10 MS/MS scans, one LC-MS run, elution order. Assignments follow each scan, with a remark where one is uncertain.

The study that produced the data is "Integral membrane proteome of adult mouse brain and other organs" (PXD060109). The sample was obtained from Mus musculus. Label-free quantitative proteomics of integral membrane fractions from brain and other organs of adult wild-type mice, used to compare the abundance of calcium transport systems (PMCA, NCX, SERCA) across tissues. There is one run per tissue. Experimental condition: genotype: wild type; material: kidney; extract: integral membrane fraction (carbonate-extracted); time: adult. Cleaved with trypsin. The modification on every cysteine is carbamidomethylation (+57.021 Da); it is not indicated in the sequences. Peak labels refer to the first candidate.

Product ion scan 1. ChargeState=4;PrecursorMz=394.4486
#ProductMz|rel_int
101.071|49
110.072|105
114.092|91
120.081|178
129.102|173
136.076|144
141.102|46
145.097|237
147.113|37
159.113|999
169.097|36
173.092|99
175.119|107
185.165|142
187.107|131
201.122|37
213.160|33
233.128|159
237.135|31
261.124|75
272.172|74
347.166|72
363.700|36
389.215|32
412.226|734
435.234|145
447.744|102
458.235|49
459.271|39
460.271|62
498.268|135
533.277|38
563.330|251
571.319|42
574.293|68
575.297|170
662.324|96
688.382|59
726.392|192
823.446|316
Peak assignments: 175.119 is y1 +R | 347.166 is y3 +GD | 662.324 is y6 +PAF | 101.071 is imm Q | 110.072 is imm H | 120.081 is imm F | 136.076 is imm Y
Proposed peptides:
1. EKQYQVHPAFGDR [fairly high, 90%]
Probable second peptide in the scan: SVTAPYKYPR (3+, m/z 394.55): 187.107 is b2 | 272.172 is y2 | 435.234 is y3 | 563.330 is y4 | 726.392 is y5 | 823.446 is y6

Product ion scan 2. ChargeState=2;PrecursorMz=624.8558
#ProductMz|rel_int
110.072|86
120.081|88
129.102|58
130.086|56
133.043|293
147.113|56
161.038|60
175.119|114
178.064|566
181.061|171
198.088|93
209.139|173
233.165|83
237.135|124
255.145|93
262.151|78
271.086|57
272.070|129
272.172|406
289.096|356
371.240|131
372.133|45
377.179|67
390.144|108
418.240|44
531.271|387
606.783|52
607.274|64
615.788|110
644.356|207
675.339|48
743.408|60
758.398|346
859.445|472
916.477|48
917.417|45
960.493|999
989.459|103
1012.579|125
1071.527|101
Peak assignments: 147.113 is y1 +K | 418.240 is y3 +DR | 743.408 is y6 +PLD | 1012.579 is y9 +LGV | 237.135 is b2 +HV | 129.102 is y1-H2O | 130.086 is y1-NH3 | 209.139 is a2 | 110.072 is imm H
Proposed peptides:
1. HVLGVPLDDRK [fairly high, 90%]
Probable second peptide in the scan: CQTTNICVPR (2+, m/z 624.79): 175.119 is y1 | 272.172 is y2 | 289.096 is b2 | 371.240 is y3 | 390.144 is b3 | 531.271 is y4 | 644.356 is y5 | 758.398 is y6 | 859.445 is y7 | 960.493 is y8

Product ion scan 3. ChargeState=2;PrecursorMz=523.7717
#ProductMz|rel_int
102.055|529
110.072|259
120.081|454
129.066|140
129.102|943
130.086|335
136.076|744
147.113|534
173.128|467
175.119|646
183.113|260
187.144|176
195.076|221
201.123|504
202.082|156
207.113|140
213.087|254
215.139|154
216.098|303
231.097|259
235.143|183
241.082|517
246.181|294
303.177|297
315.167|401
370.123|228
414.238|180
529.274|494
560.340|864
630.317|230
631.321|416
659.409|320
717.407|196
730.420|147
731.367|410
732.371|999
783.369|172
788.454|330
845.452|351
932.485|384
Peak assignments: 147.113 is y1 +K | 246.181 is y2 +V | 560.340 is y5 +SNL | 659.409 is y6 +V | 788.454 is y7 +E | 129.102 is y1-H2O | 130.086 is y1-NH3 | 241.082 is b2-H2O | 370.123 is b3-H2O | 102.055 is a1 | 231.097 is a2 | 315.167 is SNL internal
Proposed peptides:
1. EEEVSNLVK [high, 99%]

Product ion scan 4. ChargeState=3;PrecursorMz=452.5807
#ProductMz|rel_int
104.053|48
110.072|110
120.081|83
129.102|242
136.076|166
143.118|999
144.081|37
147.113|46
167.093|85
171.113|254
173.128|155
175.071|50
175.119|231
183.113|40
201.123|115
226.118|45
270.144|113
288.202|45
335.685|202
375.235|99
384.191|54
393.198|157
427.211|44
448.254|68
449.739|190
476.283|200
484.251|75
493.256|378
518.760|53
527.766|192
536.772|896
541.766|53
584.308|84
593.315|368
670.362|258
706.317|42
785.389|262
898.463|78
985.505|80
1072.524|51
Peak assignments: 175.119 is y1 +R | 536.772 is y11²⁺ | 593.315 is y12²⁺ +L | 171.113 is b2 +VA | 527.766 is y11-H2O²⁺ | 584.308 is y12-H2O²⁺ | 143.118 is a2
Proposed peptides:
1. VALQALGVADGGER [low, 40%]

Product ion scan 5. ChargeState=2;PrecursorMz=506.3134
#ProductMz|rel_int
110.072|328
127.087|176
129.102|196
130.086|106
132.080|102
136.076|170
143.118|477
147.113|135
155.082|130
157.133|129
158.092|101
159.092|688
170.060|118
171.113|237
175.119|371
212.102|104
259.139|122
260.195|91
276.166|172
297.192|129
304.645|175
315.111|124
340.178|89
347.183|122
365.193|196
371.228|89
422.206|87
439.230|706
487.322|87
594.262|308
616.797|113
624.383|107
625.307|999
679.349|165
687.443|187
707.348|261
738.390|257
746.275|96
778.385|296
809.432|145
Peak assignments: 147.113 is y1 +K | 687.443 is y7 | 155.082 is b2 +GP | 212.102 is b3 +G | 129.102 is y1-H2O | 130.086 is y1-NH3 | 127.087 is a2
Proposed peptides:
1. GPGIGLLGISK [fairly high, 90%]
Probable second peptide in the scan: NLHGDGIALWYTR (3+, m/z 505.93): 175.119 is y1 | 276.166 is y2 | 365.193 is b3 | 439.230 is y3 | 594.262 is b6 | 625.307 is y4 | 707.348 is b7 | 738.390 is y5 | 778.385 is b8 | 809.432 is y6

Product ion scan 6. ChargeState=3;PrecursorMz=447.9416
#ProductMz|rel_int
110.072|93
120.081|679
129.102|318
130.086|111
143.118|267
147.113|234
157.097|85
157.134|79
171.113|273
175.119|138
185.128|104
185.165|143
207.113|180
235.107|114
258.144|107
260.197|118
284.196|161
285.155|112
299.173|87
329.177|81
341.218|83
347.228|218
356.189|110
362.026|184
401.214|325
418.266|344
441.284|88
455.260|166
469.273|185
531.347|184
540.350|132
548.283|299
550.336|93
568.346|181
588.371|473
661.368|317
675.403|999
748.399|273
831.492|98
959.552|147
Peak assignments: 147.113 is y1 +K | 260.197 is y2 +I | 347.228 is y3 +S | 418.266 is y4 +A | 531.347 is y5 +L | 588.371 is y6 +G | 675.403 is y7 +S | 831.492 is y9 +GV | 959.552 is y11 +GA | 171.113 is b2 +VA | 284.196 is b3 +I | 568.346 is b7 | 129.102 is y1-H2O | 130.086 is y1-NH3 | 550.336 is b7-H2O | 143.118 is a2 | 540.350 is a7 | 157.097 is VG internal | 157.134 is AI-CO internal | 185.128 is AI internal | 258.144 is SGL internal | 285.155 is VGAG internal | 341.218 is AIVG internal
Proposed peptides:
1. VAIVGAGVSGLASIK [high, 99%]

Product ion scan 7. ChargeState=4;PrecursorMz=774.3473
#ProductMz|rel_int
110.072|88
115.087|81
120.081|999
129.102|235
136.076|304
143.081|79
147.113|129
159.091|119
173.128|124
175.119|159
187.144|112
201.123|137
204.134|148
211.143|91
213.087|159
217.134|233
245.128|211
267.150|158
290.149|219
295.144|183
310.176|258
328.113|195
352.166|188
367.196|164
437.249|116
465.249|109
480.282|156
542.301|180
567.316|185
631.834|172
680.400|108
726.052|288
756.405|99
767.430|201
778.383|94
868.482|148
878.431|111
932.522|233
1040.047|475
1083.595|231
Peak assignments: 147.113 is y1 +K | 204.134 is y2 +G | 367.196 is y3 +Y | 480.282 is y4 +L | 567.316 is y5 +S | 680.400 is y6 +L | 767.430 is y7 +S | 868.482 is y8 +T | 143.081 is b2 +AA | 290.149 is b3 +F | 129.102 is y1-H2O | 115.087 is a2 | 328.113 is PDD internal | 465.249 is AFFV internal | 110.072 is imm H | 120.081 is imm F | 136.076 is imm Y
Proposed peptides:
1. AAFFVTLDEDSHCYNPDDETSLSLYGK [fairly high, 90%]

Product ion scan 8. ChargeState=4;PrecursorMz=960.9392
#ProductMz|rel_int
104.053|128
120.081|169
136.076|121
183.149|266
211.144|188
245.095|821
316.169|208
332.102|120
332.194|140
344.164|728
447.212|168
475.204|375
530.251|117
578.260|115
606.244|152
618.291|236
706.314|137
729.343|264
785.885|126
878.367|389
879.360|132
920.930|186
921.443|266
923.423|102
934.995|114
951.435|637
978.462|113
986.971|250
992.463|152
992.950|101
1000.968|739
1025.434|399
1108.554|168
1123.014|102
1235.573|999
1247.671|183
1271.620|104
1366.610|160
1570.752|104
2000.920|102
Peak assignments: 578.260 is y5 | 706.314 is y6 +Q | 878.367 is y8 +GD | 1025.434 is y9 +F | 1235.573 is y11 +PL | 618.291 is y11²⁺ | 1366.610 is y12 +M | 332.194 is b3 +AFI | 1108.554 is b11 | 1271.620 is b12 +Y | 729.343 is b14²⁺ +EG | 1570.752 is b15 +I | 785.885 is b15²⁺ | 951.435 is b18²⁺ +CNG | 2000.920 is b19 +V | 1000.968 is b19²⁺ | 1123.014 is b21²⁺ +PM(ox) | 992.463 is b19-NH3²⁺ | 183.149 is PL-CO internal | 211.144 is PL internal | 245.095 is PM(ox) internal | 332.102 is CNG internal | 344.164 is VPM(ox) internal | 475.204 is PM(ox)VM internal | 606.244 is PM(ox)VMM internal | 104.053 is imm M | 120.081 is imm F | 136.076 is imm Y
Proposed peptides:
1. AFITHSGSHGIYEGICNGVPM(ox)VMMPLFGDQMDNAK [medium, 80%]
2. AFITHSGSHGIYEGICNGVPMVM(ox)MPLFGDQMDNAK [very low, 10%]
Localization is not certain.

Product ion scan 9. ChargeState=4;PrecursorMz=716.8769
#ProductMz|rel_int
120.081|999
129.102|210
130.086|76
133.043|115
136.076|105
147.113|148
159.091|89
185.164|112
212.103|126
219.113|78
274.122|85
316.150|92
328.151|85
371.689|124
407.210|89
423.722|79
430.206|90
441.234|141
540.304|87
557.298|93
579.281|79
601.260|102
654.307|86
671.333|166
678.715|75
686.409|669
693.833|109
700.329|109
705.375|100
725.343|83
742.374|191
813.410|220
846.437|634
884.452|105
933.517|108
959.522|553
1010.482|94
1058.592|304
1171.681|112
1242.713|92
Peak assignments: 147.113 is y1 +K | 686.409 is y6 | 846.437 is y7 +C | 423.722 is y7²⁺ | 959.522 is y8 +L | 1058.592 is y9 +V | 1171.681 is y10 +L | 1242.713 is y11 +A | 316.150 is b3 +LSD | 557.298 is b5 +LQ | 671.333 is b6 +N | 742.374 is b7 +A | 813.410 is b8 +A | 884.452 is b9 +A | 129.102 is y1-H2O | 130.086 is y1-NH3 | 654.307 is b6-NH3 | 725.343 is b7-NH3 | 1010.482 is b11-H2O | 219.113 is FA internal | 274.122 is LC internal | 328.151 is PTE internal | 441.234 is PTEL internal | 540.304 is PTELV internal | 120.081 is imm F | 133.043 is imm C(cam)
Proposed peptides:
1. LSDLQNAAAGSFASAFAALVLCPTELVK [fairly high, 90%]

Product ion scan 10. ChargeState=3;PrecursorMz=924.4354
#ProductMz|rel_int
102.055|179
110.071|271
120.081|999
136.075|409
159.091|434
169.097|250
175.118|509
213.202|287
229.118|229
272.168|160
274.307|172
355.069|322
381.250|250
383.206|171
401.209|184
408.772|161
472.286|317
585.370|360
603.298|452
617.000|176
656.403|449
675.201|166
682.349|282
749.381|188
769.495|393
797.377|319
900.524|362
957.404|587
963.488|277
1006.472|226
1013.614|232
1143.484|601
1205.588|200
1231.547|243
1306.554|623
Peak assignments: 175.118 is y1 +R | 682.349 is y6 | 797.377 is y7 +D | 957.404 is y8 +C | 1143.484 is y9 +W | 1306.554 is y10 +Y | 963.488 is b9 | 1205.588 is b12 +ANG | 603.298 is b12²⁺ | 110.071 is imm H | 120.081 is imm F | 136.075 is imm Y | 159.091 is imm W
Proposed peptides:
1. NVLHADVDVANGFIYWCDFSSSVR [fairly high, 90%]